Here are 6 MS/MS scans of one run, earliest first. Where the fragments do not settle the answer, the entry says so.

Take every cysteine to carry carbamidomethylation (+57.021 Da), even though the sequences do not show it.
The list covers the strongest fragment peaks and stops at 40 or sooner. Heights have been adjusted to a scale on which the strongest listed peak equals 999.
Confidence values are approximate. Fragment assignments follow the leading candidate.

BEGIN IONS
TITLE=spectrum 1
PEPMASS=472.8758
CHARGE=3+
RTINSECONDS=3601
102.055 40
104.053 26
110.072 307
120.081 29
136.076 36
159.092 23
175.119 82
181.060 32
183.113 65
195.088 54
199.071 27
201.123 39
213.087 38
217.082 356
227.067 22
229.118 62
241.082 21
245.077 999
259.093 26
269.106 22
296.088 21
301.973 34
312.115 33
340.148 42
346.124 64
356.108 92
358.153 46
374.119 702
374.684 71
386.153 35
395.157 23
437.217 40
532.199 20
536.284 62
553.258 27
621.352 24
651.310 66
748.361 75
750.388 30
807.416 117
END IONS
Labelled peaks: 110.072 is imm. H, 175.119 is y1, 748.361 is y6, 374.684 is y6²⁺, 651.310 is y5, 536.284 is y4, 358.153 is internal HYG, 437.217 is y3, 136.076 is imm. Y, 312.115 is b2, 120.081 is imm. F, 553.258 is y9²⁺, 104.053 is imm. M, 532.199 is b4
Best match: [Carbamyl]-MHYGHPDVFDR
Confidence: 80%

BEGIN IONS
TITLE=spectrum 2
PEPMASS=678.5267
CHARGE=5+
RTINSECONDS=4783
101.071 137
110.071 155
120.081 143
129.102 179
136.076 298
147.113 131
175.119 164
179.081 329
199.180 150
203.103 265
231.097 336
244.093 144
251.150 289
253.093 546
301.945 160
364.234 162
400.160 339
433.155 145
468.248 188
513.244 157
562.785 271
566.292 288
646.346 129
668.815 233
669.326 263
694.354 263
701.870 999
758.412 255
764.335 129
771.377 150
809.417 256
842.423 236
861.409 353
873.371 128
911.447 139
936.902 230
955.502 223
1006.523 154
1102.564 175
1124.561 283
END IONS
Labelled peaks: 701.870 is y12²⁺, 251.150 is b2, 566.292 is b5, 694.354 is b6, 758.412 is y13²⁺, 936.902 is b16²⁺, 468.248 is y12³⁺, 129.102 is y1-H2O, 364.234 is b3, 110.071 is imm. H, 1006.523 is y8, 101.071 is imm. Q, 147.113 is y1
Best match: HLISDQCTGDRNEM[Oxidation]AQLPEGITELLHHEK as its M+1 isotope
Confidence: 75%
Close rivals: HLISDQCTGDRN[Deamidated]EM[Oxidation]AQLPEGITELLHHEK, 15%
A deamidated peptide is hard to tell from a heavier isotope of the unmodified one.

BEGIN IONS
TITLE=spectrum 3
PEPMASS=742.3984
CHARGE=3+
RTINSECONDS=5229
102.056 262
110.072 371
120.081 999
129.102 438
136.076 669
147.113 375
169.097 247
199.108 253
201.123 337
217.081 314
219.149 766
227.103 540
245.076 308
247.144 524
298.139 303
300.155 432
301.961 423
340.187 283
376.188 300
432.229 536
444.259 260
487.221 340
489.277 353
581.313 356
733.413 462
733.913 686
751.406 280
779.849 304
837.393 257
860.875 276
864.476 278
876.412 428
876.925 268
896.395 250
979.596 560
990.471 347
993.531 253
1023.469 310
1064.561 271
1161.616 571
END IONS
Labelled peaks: 120.081 is imm. F, 136.076 is imm. Y, 1161.616 is y10, 432.229 is b7²⁺, 129.102 is y1-H2O, 147.113 is y1, 110.072 is imm. H, 581.313 is y10²⁺, 298.139 is internal PAE, 751.406 is y6, 864.476 is y7, 1064.561 is y9, 102.056 is imm. E, 993.531 is y8
Best match: FTHILHNLSPAELYEQAIK as its M+1 isotope
Confidence: 90%

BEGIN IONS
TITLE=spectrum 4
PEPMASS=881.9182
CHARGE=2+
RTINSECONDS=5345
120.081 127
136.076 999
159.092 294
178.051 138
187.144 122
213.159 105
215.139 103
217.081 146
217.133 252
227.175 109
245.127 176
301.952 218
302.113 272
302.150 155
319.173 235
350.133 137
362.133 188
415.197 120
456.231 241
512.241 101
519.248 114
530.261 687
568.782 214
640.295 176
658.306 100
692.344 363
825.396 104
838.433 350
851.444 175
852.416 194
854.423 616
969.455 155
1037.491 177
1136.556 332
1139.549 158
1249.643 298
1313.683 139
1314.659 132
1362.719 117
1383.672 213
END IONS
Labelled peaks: 136.076 is imm. Y, 530.261 is internal PFGLD, 854.423 is y7, 692.344 is y12²⁺, 159.092 is imm. W, 456.231 is y4, 319.173 is y3, 1383.672 is y12, 362.133 is b3-H2O, 640.295 is y5-H2O, 245.127 is y2-NH3, 1139.549 is y10, 969.455 is y8, 302.150 is y3-NH3, 217.081 is b2, 120.081 is imm. F, 658.306 is y5
Best match: DTYPFGLDPVW[Oxidation]HGSR
Confidence: 75%

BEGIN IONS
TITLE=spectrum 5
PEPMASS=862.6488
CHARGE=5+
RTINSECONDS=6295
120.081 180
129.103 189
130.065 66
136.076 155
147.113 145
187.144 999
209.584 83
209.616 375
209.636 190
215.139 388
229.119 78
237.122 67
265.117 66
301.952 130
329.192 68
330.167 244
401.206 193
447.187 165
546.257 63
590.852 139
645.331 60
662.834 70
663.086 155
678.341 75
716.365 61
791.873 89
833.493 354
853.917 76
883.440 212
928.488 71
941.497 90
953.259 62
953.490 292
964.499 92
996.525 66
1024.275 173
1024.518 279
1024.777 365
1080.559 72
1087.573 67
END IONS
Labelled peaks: 187.144 is a2, 215.139 is b2, 833.493 is y7, 953.490 is y16-NH3²⁺, 330.167 is b3, 401.206 is b4, 136.076 is imm. Y, 590.852 is y10²⁺, 229.119 is internal LD, 265.117 is internal YT, 716.365 is b14²⁺
Best match: TLDAVVITHSHADAIGGLDDLRDWTNNVQPHIPIYTAIR as its M+1 isotope
Confidence: 40%
Close rivals: TLDAVVITHSHADAIGGLDDLRDWTNN[Deamidated]VQPHIPIYTAIR, 10%; TLDAVVITHSHADAIGGLDDLRDWTN[Deamidated]NVQPHIPIYTAIR, 10%
A deamidated peptide is hard to tell from a heavier isotope of the unmodified one.

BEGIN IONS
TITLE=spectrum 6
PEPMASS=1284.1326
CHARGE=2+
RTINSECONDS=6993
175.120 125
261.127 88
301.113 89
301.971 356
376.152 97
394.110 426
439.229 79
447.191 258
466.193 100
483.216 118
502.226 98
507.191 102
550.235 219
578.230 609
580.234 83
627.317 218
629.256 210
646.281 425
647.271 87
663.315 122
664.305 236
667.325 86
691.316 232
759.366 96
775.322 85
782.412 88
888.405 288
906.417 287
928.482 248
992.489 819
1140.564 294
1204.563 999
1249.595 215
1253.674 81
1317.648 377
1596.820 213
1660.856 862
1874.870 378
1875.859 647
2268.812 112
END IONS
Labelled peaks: 1204.563 is y10, 1660.856 is y14, 992.489 is y8, 646.281 is b6-H2O, 1317.648 is y11, 1140.564 is y10-CH4SO, 888.405 is b8-H2O, 906.417 is b8, 664.305 is b6, 1249.595 is b11, 175.120 is y1, 483.216 is b5-H2O, 759.366 is b7-H2O, 301.113 is internal GDQ, 782.412 is y13²⁺, 647.271 is b6-NH3, 667.325 is y5
Best match: SIGDQYLEPFVIPDPEVTFM[Oxidation]PR as its M+1 isotope
Confidence: 90%

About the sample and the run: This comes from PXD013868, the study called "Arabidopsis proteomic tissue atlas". The origin of the sample is Arabidopsis thaliana. Experimental condition: strain: Columbia-0; genotype: wild type. The digesting enzyme was trypsin. The instrument in this experiment was Q Exactive HF; ions were fragmented by HCD.